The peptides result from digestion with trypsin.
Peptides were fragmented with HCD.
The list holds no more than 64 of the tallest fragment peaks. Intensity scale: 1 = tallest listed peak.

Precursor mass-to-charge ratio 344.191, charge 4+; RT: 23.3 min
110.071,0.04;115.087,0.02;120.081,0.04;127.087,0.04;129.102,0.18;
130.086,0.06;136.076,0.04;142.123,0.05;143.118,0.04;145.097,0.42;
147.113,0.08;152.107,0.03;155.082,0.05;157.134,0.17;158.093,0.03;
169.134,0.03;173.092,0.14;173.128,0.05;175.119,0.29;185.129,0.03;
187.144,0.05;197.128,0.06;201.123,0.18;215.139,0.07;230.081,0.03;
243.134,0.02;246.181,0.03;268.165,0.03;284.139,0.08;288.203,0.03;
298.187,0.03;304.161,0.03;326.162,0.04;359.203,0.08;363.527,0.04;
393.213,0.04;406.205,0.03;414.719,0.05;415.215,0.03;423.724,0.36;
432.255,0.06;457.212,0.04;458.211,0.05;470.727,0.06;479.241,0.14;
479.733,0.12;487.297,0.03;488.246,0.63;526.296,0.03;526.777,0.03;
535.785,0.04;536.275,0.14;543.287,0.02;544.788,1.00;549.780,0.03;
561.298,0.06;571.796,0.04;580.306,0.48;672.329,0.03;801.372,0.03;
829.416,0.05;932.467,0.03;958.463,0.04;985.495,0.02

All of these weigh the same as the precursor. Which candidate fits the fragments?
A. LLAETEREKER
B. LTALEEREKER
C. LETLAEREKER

Option B. Matched b and y ions by option: 6 for A, 11 for B and 7 for C.

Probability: 99%
Assignments: 544.788 -> y8++; 488.246 -> y7++; 580.306 -> y9++; 145.097 -> TA-CO internal; 423.724 -> y6++; 175.119 -> y1; 157.134 -> AL-CO internal; 536.275 -> y8-NH3++; 479.241 -> y7-H2O++; 173.092 -> TA internal; 479.733 -> y7-NH3++; 359.203 -> y5++; 215.139 -> b2; 197.128 -> b2-H2O; 561.298 -> y4; 432.255 -> y3; 414.719 -> y6-H2O++; 187.144 -> a2; 155.082 -> TA-H2O internal; 829.416 -> y6-NH3; 958.463 -> y7-NH3; 363.527 -> y8+++; 535.785 -> y8-H2O++; 571.796 -> y9-NH3++; 304.161 -> y2; 185.129 -> AL internal; 415.215 -> y6-NH3++; 158.093 -> y1-NH3; 268.165 -> b3-H2O; 543.287 -> y4-H2O; 243.134 -> LE internal